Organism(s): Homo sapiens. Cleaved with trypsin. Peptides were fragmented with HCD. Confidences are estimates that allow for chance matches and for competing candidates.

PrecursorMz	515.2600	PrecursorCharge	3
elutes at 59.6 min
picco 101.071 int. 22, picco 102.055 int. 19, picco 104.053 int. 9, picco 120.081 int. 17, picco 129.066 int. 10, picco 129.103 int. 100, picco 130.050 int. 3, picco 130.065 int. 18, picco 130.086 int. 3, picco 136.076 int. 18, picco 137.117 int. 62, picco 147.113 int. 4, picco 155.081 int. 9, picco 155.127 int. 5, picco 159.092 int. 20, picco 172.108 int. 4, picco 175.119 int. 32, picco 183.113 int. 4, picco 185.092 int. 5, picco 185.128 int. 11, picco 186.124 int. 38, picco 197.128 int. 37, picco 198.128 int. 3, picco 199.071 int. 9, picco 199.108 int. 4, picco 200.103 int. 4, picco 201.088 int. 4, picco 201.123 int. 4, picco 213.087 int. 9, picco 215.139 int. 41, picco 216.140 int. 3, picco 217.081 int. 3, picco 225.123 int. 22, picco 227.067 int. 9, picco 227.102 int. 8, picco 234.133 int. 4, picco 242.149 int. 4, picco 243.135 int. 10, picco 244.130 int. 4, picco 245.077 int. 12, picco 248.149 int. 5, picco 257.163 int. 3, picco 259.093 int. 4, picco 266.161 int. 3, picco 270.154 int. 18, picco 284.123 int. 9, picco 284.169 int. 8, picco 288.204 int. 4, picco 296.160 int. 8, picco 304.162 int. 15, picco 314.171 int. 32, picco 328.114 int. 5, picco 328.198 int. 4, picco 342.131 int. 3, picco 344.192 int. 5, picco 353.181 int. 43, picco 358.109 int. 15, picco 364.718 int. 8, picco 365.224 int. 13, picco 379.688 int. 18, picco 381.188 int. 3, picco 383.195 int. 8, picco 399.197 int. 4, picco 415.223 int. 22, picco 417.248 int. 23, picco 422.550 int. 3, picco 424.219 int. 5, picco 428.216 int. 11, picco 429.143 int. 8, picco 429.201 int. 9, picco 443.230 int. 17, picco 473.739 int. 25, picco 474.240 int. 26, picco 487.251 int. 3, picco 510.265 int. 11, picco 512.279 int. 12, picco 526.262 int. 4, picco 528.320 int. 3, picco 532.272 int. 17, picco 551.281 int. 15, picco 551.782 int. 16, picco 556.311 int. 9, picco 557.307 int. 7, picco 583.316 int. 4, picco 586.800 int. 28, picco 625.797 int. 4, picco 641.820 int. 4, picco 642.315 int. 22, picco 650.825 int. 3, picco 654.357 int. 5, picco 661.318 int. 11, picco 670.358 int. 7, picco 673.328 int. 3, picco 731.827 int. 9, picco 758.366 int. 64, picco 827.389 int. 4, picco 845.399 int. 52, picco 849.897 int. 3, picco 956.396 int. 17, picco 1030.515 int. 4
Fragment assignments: 175.119: y1, 304.162: y2, 417.248: y3, 532.272: y4, 661.318: y5, 758.366: y6, 379.688: y6(2+), 845.399: y7, 487.251: y8(2+), 1030.515: y9, 551.281: y10(2+), 586.800: y11(2+), 650.825: y12(2+), 243.135: b2, 827.389: y7-18, 641.820: y12-18(2+), 642.315: y12-17(2+), 225.123: b2-18, 353.181: b3-18, 424.219: b4-18, 102.055: a1, 215.139: a2, 200.103: internal AAG, 257.163: internal AGK, 328.198: internal AAGK, 342.131: internal PED, 344.192: internal AGKS, 101.071: immonium Q, 551.782: y10(2+) iso1
Sequence: ELQAAGKSPEDLER at M+1
Match probability: 0.90
Lower-ranked matches: none
Bonds covered: 12 of 13 | Protein match: Glucose-6-phosphate isomerase (GPI, P06744) | Location: 448-461